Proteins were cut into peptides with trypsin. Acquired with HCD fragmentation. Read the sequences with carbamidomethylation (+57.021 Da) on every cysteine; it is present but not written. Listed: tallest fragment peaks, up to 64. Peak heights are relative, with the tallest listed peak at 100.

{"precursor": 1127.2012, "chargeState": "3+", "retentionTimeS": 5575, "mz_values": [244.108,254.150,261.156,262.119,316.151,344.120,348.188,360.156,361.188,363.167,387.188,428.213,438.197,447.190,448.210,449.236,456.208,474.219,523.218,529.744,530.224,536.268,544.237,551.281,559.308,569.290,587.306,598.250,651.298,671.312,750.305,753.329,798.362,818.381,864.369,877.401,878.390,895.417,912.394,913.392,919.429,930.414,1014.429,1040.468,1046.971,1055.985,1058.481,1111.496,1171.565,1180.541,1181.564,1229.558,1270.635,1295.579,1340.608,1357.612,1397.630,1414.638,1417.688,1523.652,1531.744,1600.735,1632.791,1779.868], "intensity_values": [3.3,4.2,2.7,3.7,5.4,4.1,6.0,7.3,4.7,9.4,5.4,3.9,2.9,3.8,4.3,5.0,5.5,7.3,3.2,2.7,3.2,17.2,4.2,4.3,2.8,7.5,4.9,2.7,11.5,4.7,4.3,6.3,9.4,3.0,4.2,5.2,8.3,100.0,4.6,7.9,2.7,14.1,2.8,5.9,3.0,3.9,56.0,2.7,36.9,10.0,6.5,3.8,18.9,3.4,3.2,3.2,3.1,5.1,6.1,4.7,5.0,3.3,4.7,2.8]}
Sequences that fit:
1. ASLDSINNDPTTQGWFTNFVLYPFDSTSNK: 99%
Mods: none | Monoisotopic mass: 3378.5681 Da | Bonds covered: 21 of 29 | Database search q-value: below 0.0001 | Neutral mass: 3378.582 Da | Residues the ladder does not order: A1-D4, N7-D9, P10-T12, N29-K30
Assigned peaks: int. GW (244.108) | b3-H2O+ (254.150) | y2+ (261.156) | int. NF (262.119) | int. SLD (316.151) | int. NND (344.120) | y3+ (348.188) | int. PFD (360.156) | int. NFV (361.188) | int. FTN (363.167) | b4+ (387.188) | int. PTTQ (428.213) | int. PFDS (447.190) | y8++ (448.210) | y4+ (449.236) | b5-H2O+ (456.208) | b5+ (474.219) | int. YPFD (523.218) | y9++ (529.744) | y5+ (536.268) | a6+ (559.308) | b6-H2O+ (569.290) | b6+ (587.306) | y6+ (651.298) | int. PTTQGW (671.312) | y7+ (798.362) | y8-H2O+ (877.401) | y8-NH3+ (878.390) | y8+ (895.417) | b9-NH3+ (913.392) | b9+ (930.414) | y9-H2O+ (1040.468) | y9+ (1058.481) | b11-NH3+ (1111.496) | y10+ (1171.565) | b12+ (1229.558) | y11+ (1270.635) | b13-NH3+ (1340.608) | b13+ (1357.612) | b14-NH3+ (1397.630) | b14+ (1414.638) | y12+ (1417.688) | y13+ (1531.744) | b15+ (1600.735) | y14+ (1632.791) | y15+ (1779.868)